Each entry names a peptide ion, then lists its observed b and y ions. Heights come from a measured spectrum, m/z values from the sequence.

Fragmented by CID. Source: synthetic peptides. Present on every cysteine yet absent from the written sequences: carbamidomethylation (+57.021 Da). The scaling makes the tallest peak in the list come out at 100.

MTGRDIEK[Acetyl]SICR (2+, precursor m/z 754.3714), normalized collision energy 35
335.150	8	y2
402.189	2	b7(2+)
417.711	3	y6(2+)
446.218	12	b4
448.234	8	y3
487.242	4	b8(2+)
530.758	3	b9(2+)
535.266	28	y4
561.245	43	b5
587.300	3	b10(2+)
609.817	4	y9(2+)
638.327	13	y10(2+)
667.316	3	b11(2+)
674.329	9	b6
688.851	12	y11(2+)
705.371	100	y5
803.372	77	b7
834.414	35	y6
947.498	67	y7
973.477	24	b8
1060.509	15	b9
1062.525	45	y8
1173.593	33	b10
1333.624	16	b11

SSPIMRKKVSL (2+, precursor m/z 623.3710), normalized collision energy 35
219.134	2	y2
318.202	2	y3
385.208	1	b4
431.271	2	y7(2+)
446.297	8	y4
464.773	20	b8(2+)
487.813	4	y8(2+)
514.308	37	b9(2+)
516.249	3	b5
536.339	100	y9(2+)
557.824	42	b10(2+)
574.392	8	y5
579.855	9	y10(2+)
672.350	4	b6
730.493	4	y6
800.445	12	b7
861.534	7	y7
928.540	10	b8
974.618	3	y8
1027.608	2	b9
1071.671	6	y9

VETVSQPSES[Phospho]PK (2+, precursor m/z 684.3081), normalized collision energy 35
330.166	1	b3
411.164	2	y3
429.234	2	b4
516.266	2	b5
570.253	3	y10(2+)
627.239	5	y5
634.774	100	y11(2+)
644.325	5	b6
724.291	10	y6
852.350	1	y7
939.382	5	y8
1038.450	1	y9
1139.498	2	y10

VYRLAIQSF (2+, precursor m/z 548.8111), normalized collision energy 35
166.086	18	y1
253.118	65	y2
263.139	7	b2
358.726	2	b6(2+)
381.177	31	y3
417.745	2	y7(2+)
419.240	22	b3
422.756	15	b7(2+)
466.272	65	b8(2+)
494.261	22	y4
499.277	7	y8(2+)
532.324	13	b4
565.298	4	y5
603.361	42	b5
678.382	15	y6
716.445	85	b6
834.483	10	y7
844.504	100	b7
931.536	20	b8
997.547	1	y8

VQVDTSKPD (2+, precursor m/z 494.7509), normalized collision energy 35
228.134	40	b2
231.098	17	y2
327.203	14	b3
359.193	4	y3
428.232	4	b8(2+)
442.230	4	b4
445.217	9	y8(2+)
446.225	6	y4
543.277	3	b5
547.272	8	y5
630.309	4	b6
662.299	35	y6
758.404	19	b7
761.368	100	y7

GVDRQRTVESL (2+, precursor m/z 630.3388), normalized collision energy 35
219.134	5	y2
356.696	6	b6(2+)
407.220	5	b7(2+)
428.225	6	b4
456.754	5	b8(2+)
494.780	100	y8(2+)
521.275	47	b9(2+)
552.294	5	y9(2+)
556.284	14	b5
564.791	19	b10(2+)
704.394	5	y6
712.385	3	b6
832.452	6	y7

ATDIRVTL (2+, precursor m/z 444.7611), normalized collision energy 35
132.102	7	y1
173.092	24	b2
233.150	19	y2
288.119	8	b3
328.690	2	b6(2+)
332.218	5	y3
358.719	5	y6(2+)
379.214	45	b7(2+)
401.203	10	b4
409.243	11	y7(2+)
488.319	25	y4
557.304	9	b5
601.403	22	y5
656.373	29	b6
716.430	100	y6
757.420	46	b7
817.478	3	y7

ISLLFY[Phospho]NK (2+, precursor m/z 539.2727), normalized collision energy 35
201.123	10	b2
261.156	3	y2
314.207	19	b3
382.673	2	y5(2+)
427.292	22	b4
439.215	16	y6(2+)
482.731	3	y7(2+)
504.185	31	y3
574.360	10	b5
651.254	100	y4
764.338	56	y5
817.390	3	b6
877.422	37	y6
964.454	12	y7

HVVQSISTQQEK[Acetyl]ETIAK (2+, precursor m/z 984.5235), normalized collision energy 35
331.234	6	y3
336.203	4	b3
432.282	9	y4
464.262	13	b4
490.762	9	b9(2+)
494.769	2	y8(2+)
551.294	13	b5
554.791	4	b10(2+)
558.798	4	y9(2+)
561.324	8	y5
609.322	10	y10(2+)
619.312	2	b11(2+)
652.838	3	y11(2+)
664.378	24	b6
704.365	2	b12(2+)
731.430	14	y6
751.410	15	b7
752.896	4	y13(2+)
768.886	5	b13(2+)
816.926	2	y14(2+)
819.410	2	b14(2+)
852.457	6	b8
860.472	14	y7
866.460	5	y15(2+)
875.952	1	b15(2+)
911.471	11	b16(2+)
915.994	4	y16(2+)
1108.575	12	b10
1116.589	28	y9
1217.637	30	y10
1237.617	20	b11
1304.669	100	y11
1407.723	10	b12
1417.753	24	y12
1504.785	33	y13
1536.765	21	b13
1632.844	23	y14
1637.813	5	b14
1731.912	51	y15
1750.897	8	b15
1821.934	4	b16

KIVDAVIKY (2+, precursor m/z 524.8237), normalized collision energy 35
182.081	8	y1
242.186	15	b2
310.176	26	y2
313.697	1	b6(2+)
341.255	6	b3
423.260	11	y3
434.287	5	b8(2+)
456.282	20	b4
593.366	23	y5
626.387	27	b6
708.393	14	y6
739.471	100	b7
807.461	50	y7
867.566	20	b8
920.545	41	y8

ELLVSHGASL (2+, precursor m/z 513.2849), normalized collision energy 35
219.134	49	y2
243.134	16	b2
290.171	1	y3
335.680	2	y7(2+)
347.193	3	y4
356.218	11	b3
392.222	16	y8(2+)
404.222	1	b8(2+)
447.738	61	b9(2+)
448.764	28	y9(2+)
455.286	15	b4
484.251	11	y5
542.318	2	b5
571.283	100	y6
670.352	32	y7
679.377	2	b6
783.436	31	y8
807.436	37	b8
894.468	17	b9

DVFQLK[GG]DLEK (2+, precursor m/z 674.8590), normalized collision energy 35
215.103	3	b2
276.155	19	y2
362.171	6	b3
389.239	10	y3
490.230	8	b4
494.277	3	y7(2+)
504.266	28	y4
567.811	100	y8(2+)
603.314	15	b5
617.346	32	y9(2+)
746.404	54	y5
845.452	8	b6
859.488	48	y6
960.479	5	b7
987.547	19	y7
1073.563	5	b8
1134.615	10	y8
1202.605	10	b9

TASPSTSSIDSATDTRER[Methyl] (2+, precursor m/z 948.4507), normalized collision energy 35
318.177	2	y2
357.177	2	b4
444.209	2	b5
474.278	6	y3
532.752	10	y9(2+)
575.326	100	y4
589.294	6	y10(2+)
632.289	16	b7
676.326	10	y12(2+)
690.353	16	y5
719.321	4	b8
726.850	11	y13(2+)
770.366	11	y14(2+)
789.866	3	b16(2+)
791.401	7	y6
818.892	48	y15(2+)
832.405	10	b9
862.438	29	y7
897.927	14	y17(2+)
1034.464	6	b11
1064.497	8	y9
1105.501	8	b12
1177.581	4	y10
1206.548	2	b13
1264.613	6	y11
1321.575	31	b14
1351.645	2	y12
1422.623	6	b15
1578.724	8	b16
1707.767	15	b17